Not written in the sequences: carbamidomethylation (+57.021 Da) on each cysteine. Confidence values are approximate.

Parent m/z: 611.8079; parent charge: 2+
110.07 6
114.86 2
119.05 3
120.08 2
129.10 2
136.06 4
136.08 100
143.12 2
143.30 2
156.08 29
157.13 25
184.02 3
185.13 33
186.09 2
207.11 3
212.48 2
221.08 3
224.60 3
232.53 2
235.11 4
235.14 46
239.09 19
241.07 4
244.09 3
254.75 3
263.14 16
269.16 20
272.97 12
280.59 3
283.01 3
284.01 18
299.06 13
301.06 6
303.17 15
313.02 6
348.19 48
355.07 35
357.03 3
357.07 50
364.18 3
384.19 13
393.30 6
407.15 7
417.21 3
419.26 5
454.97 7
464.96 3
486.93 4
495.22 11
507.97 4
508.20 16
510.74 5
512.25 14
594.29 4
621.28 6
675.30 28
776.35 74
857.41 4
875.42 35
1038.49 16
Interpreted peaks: y1 +H = 156.08, y2 +I = 269.16, y3 +D = 384.19, y4 +Q = 512.25, y5 +Y = 675.30, y6 +T = 776.35, y7 +V = 875.42, y8 +Y = 1038.49, b2 +LA = 185.13, b3 +Y = 348.19, y7-H2O = 857.41, y8-H2O^2 = 510.74, a2 = 157.13, int. AY-CO = 207.11, int. AY = 235.11, int. YV-CO = 235.14, int. QD = 244.09, int. YV = 263.14, int. YVT = 364.18, int. YQD = 407.15, int. TYQD = 508.20, immonium H = 110.07, immonium Y = 136.08
ID: LAYVTYQDIH
Est. probability: 99%
Precursor error: -1.4 ppm | Explained intensity: 67% | Cleavages seen: 8 of 9 | Protein match: Transcription factor E2F6 (E2F6, O75461) | Protein's organism: Homo sapiens | Precursor neutral mass: 1221.601 Da | Order taken from the database: L1-A2

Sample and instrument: Biological source: Homo sapiens. Fragmentation type: HCD.